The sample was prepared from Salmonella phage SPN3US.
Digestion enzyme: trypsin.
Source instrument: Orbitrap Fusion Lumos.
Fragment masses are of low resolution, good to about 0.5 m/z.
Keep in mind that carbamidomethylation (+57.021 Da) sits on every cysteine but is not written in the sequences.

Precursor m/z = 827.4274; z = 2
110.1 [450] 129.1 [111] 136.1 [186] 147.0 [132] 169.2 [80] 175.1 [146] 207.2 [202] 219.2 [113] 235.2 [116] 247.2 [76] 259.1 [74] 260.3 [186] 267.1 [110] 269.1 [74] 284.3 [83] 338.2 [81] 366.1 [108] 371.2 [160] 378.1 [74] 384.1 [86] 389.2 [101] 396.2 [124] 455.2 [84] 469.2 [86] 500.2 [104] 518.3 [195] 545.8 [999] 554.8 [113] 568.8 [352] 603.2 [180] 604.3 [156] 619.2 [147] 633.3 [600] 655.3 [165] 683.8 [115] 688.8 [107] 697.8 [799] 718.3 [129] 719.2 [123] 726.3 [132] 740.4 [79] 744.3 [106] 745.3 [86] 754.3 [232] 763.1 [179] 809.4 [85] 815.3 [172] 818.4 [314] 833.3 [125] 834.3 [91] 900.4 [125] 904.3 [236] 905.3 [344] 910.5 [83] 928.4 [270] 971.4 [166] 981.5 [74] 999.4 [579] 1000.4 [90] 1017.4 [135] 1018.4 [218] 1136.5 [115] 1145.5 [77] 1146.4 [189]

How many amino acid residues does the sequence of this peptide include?
Length: 14 residues.

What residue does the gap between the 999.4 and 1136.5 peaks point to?
Subtraction gives 137.1, which matches the residue mass of histidine (H) (137.1).

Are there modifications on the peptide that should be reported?
No, nothing to report.

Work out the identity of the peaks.
y1 +K 147.0, y2 +L 260.3, y3 +E 389.2, y4 +E 518.3, y5 +H 655.3, y13^2+ 763.1, b6 744.3, b7 +A 815.3, b8 +I 928.4, b9 +A 999.4, b10 +H 1136.5, b10^2+ 568.8, b11^2+ +E 633.3, b12^2+ +E 697.8, y1-H2O 129.1, y3-H2O 371.2, b2-NH3 269.1, b9-H2O 981.5, a8 900.4, y4-H2O or b9^2+ 500.2, y6 or b6-H2O 726.3, y8 or b8-H2O 910.5, parent-H2O^2+ 818.4, imm H 110.1, b9 13C 1000.4

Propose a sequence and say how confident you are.
EREVTEAIAHEELK (99%)

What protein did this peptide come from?
Uncharacterized protein (SPN3US_0038, G5DED1), residues 48 to 61.

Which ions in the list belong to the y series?
y1, y2, y3, y4, y5 and y13.

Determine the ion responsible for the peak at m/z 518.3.
The ion observed at m/z 518.3 is y4. It represents the last 4 residues (EELK), charge 1+.